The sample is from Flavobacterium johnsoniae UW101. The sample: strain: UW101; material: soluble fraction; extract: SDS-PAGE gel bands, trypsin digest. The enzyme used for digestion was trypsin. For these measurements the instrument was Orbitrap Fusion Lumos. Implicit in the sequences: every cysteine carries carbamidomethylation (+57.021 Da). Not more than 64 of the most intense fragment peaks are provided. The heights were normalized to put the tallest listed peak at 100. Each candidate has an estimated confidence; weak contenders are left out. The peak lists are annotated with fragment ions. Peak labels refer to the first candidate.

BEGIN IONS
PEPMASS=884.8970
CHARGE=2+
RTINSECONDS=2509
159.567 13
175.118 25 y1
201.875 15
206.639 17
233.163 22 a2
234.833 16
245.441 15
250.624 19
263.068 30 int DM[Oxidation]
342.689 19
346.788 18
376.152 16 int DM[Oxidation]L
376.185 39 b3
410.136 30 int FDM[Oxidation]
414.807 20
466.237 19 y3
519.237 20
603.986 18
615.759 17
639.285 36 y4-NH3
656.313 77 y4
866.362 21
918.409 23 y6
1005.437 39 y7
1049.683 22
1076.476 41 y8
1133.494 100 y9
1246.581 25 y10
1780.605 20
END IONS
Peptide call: IFDM[Oxidation]LGASFDW[Trp->Kynurenin]YQR
Assignment confidence: strong
Formula: C81H113N19O24S | Monoisotopic mass: 1767.7927 Da | From protein: SusC-like TonB-dependent receptor (Fjoh_4814, A5FAF5) | Location: 747-760 | Species: Flavobacterium johnsoniae | Order taken from the database: I1-D3, F9-D10, Y12-Q13